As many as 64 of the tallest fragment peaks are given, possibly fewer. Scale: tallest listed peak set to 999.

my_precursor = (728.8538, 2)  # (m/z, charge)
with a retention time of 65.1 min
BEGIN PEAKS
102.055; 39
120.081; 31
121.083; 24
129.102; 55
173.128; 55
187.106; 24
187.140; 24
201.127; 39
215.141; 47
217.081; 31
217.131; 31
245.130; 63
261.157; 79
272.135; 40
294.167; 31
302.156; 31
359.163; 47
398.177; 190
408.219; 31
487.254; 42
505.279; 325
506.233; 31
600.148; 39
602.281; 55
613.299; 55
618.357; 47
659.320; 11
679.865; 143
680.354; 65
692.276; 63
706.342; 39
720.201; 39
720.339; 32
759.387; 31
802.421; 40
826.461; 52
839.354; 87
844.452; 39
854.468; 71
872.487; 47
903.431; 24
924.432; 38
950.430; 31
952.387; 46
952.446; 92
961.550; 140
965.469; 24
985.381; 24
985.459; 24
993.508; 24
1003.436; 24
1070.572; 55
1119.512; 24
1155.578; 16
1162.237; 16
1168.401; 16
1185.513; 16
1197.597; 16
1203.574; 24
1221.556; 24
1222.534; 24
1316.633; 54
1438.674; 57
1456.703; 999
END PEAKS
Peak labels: 1456.703 = precursor, 505.279 = y_5, 398.177 = b_4-H3PO4, 679.865 = precursor-H3PO4^2+, 961.550 = y_9, 952.446 = b_8, 839.354 = b_7, 261.157 = y_3, 854.468 = b_8-H3PO4, 692.276 = b_6, 129.102 = y_1-H2O, 618.357 = y_6, 272.135 = b_2, 924.432 = a_8, 720.339 = precursor-NH3^2+, 120.081 = immonium F, 408.219 = y_4, 187.106 = y_2-NH3, 1155.578 = b_11-H3PO4
First choice: DRGS[+79.9663]PVFLPFGGK
Certainty: 0.99
Chemical formula: C64H98N17O20P; Monoisotopic mass: 1455.6912 Da; Mass error: +1.3 ppm; Bond coverage: 7 of 12

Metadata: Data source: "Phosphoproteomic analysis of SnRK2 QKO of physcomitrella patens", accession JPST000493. Experimental condition: organism: Physcomitrella patens. enzyme=trypsin. Spectrometer: TripleTOF 5600.